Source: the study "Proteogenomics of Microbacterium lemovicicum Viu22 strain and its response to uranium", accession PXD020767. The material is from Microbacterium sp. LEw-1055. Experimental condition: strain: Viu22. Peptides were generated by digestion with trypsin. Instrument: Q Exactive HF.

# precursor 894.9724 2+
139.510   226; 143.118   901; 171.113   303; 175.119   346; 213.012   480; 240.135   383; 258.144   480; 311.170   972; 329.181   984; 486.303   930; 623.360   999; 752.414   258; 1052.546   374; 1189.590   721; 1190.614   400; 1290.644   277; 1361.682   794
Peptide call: AVSAVATHSNVEHPLTR, probability 0.99
Mods: none | Matched intensity: 89% | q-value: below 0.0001 | Observed mass: 1787.930 Da | Residues whose order the peaks leave open: A1-V2, S9-V11, P14-T16
What each peak is: 143.118: a2; 171.113: b2; 175.119: y1; 240.135: b3-H2O; 258.144: b3; 311.170: b4-H2O; 329.181: b4; 486.303: y4; 623.360: y5; 752.414: y6; 1052.546: y9; 1189.590: y10; 1290.644: y11; 1361.682: y12